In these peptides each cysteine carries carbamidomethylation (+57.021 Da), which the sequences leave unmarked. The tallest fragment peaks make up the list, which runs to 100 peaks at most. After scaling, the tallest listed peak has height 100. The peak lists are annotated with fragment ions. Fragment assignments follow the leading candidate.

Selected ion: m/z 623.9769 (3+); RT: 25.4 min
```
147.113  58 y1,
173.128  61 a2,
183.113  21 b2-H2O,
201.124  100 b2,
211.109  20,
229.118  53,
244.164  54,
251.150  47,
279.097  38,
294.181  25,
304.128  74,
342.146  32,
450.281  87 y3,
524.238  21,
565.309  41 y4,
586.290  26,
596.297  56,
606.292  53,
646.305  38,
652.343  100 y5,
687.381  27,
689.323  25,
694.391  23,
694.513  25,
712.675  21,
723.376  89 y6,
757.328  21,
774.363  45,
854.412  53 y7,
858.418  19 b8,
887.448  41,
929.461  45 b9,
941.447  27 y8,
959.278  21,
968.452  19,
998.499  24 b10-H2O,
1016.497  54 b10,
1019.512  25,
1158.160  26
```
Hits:
- SLERPTSSASMASDFRK	near certain, 99%
Chemical formula: C77H128N24O28S | Precursor error: +2.0 ppm | Backbone bonds with an ion: 9 of 16 | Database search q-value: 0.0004 | Protein: Sorbin and SH3 domain containing 2 (SORBS2, A0AAA9TK61) | Protein's organism: Bos taurus | Observed mass: 1868.909 Da

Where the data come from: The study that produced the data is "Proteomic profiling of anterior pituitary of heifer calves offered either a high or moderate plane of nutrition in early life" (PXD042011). Sample species: Bos taurus. Experimental condition: material: anterior pituitary; treatment: high plane of nutrition; time: 21 weeks of age. Proteolytic enzyme: trypsin. The measurements used Q Exactive HF as the mass spectrometer and HCD for fragmentation.